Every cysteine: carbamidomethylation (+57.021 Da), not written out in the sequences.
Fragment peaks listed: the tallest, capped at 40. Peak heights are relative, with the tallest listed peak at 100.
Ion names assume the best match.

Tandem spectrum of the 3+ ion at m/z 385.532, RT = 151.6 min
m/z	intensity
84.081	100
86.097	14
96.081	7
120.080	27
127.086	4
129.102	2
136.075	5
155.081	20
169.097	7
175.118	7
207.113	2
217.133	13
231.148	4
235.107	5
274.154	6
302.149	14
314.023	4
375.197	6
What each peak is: {"175.118": "y1 +R", "375.197": "y3 +AE", "235.107": "b2 +AY", "207.113": "a2", "86.097": "imm. L/I", "120.080": "imm. F", "136.075": "imm. Y"}
Likeliest peptide: AYVLADFAER
Posterior probability: 90%
Modified residues: none
Formula: C53H79N13O16
Calculated monoisotopic mass: 1153.5768 Da
Backbone bonds with an ion: 3 of 9
Protein match: Glycine--tRNA ligase beta subunit (glyS, Q88RR9)
Protein's organism: Pseudomonas putida
Stretches of unproven order: A1-Y2, V3-F7, A8-E9

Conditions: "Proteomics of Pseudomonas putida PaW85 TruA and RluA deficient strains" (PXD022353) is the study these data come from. The sample is from Pseudomonas putida KT2440. The sample: strain: PaW85 (KT2440 isogenic); material: whole cells; genotype: rluA deletion; medium: M9 glucose + casamino acids; time: mid-log phase. The proteins were cleaved with trypsin. Acquisition was done on LTQ Orbitrap XL.